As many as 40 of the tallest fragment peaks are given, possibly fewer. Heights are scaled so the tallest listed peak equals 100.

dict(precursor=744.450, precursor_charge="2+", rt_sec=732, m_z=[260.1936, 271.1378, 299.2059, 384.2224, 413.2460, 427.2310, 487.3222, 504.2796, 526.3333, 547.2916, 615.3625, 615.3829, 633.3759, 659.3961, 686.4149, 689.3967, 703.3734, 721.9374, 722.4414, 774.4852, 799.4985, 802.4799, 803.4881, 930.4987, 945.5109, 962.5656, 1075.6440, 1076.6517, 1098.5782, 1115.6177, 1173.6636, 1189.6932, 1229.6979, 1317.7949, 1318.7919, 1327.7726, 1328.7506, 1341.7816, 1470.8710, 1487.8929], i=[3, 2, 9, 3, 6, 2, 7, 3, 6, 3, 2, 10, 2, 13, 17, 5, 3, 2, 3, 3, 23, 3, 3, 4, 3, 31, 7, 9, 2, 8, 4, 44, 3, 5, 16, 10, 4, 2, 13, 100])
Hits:
1. [Carbamidomethyl]-LKNLYLAQNLLK 0.85
Modifications: carbamidomethylation on the N-terminus; Elemental formula: C69H118N18O18; Theoretical neutral mass: 1486.8871 Da; Explained intensity: 80%; From protein: Leucine-rich repeat-containing protein 23 (Lrrc23, O35125); Position in protein: 199-210; Taxon: Mus musculus; Neutral mass: 1486.885 Da
Explained peaks: {"260.19": "y(2)", "487.32": "y(4)", "615.38": "y(5)", "686.41": "y(6)", "799.50": "y(7)", "962.57": "y(8)", "1075.64": "y(9)", "1189.69": "y(10)", "1317.79": "y(11)", "659.40": "y(11)^2+", "299.21": "b(2)", "413.25": "b(3)", "526.33": "b(4)", "689.40": "b(5)", "802.48": "b(6)", "1115.62": "b(9)", "1341.78": "b(11)", "1098.58": "b(9)-17", "774.49": "a(6)", "1487.89": "precursor", "427.23": "internal LAQN", "504.28": "internal NLYL", "1076.65": "y(9) iso1"}

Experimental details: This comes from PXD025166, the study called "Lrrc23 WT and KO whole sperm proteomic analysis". The sample material stems from Mus musculus. Conditions of this sample: material: sperm; genotype: wild type; extract: urea lysate, trypsin digest. Digestion enzyme: trypsin. Mass spectrometer: timsTOF Pro.